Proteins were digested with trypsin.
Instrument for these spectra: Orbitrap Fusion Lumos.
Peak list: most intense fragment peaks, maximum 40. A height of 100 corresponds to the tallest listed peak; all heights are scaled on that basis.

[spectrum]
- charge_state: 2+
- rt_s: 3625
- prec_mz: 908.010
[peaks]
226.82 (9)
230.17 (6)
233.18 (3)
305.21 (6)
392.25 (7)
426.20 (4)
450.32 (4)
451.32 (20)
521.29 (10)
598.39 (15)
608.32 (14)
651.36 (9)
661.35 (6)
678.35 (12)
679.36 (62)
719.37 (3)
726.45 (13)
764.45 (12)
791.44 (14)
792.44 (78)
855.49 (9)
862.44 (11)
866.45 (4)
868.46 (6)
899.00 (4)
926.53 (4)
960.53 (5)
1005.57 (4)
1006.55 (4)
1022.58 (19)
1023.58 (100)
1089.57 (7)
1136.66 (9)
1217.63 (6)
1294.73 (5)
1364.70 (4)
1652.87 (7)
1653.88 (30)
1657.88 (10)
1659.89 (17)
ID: (+304.21)-SESAIPAEQFK(+304.21) - near certain, 99%
Elemental formula: C69[13C]14H133N15[15N]4O25
Theoretical neutral mass: 1814.0071 Da
Share of listed intensity explained: 73%
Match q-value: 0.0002
Observed mass: 1814.005 Da
Residues the ladder does not order: none
Annotated peaks: 451.32 y1 | 598.39 y2 | 726.45 y3 | 855.49 y4 | 926.53 y5 | 1023.58 y6 | 1136.66 y7 | 1294.73 y9 | 392.25 b1 | 521.29 b2 | 608.32 b3 | 679.36 b4 | 792.44 b5 | 960.53 b7 | 1089.57 b8 | 1217.63 b9 | 1364.70 b10 | 1005.57 y6-H2O | 1006.55 y6-NH3 | 661.35 b4-H2O | 651.36 a4 | 764.45 a5 | 899.00 parent-H2O^2+ | 426.20 int PAEQ | 305.21 intact tag